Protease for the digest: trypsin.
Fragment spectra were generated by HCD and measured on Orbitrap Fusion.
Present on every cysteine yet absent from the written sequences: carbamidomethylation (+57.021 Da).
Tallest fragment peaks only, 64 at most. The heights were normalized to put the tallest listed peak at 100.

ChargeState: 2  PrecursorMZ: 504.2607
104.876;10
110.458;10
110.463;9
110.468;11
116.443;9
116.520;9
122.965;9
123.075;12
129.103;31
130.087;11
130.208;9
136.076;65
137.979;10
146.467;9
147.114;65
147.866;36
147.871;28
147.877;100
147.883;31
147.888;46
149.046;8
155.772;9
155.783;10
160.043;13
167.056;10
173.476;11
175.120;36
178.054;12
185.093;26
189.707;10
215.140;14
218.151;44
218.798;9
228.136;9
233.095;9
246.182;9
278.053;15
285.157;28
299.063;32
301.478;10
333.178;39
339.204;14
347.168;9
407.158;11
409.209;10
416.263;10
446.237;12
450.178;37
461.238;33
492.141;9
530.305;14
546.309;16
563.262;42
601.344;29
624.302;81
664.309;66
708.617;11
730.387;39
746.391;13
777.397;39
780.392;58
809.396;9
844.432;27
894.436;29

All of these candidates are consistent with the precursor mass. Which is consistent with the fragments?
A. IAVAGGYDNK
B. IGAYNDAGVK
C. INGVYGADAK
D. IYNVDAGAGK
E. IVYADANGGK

C fits best.

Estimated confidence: 0.99
Identified fragments:
147.114,y(1)
218.151,y(2)
333.178,y(3)
461.238,y(5)
624.302,y(6)
780.392,y(8)
894.436,y(9)
228.136,b(2)
285.157,b(3)
129.103,y(1)-H2O
130.087,y(1)-NH3
136.076,Imm-Y
Probably co-isolated: YNEANAIGR, charge 2, m/z 504.25; its peaks: y(1) 175.120, b(3) 407.158, y(4) 416.263, y(5) 530.305, y(6) 601.344, y(7) 730.387, y(8) 844.432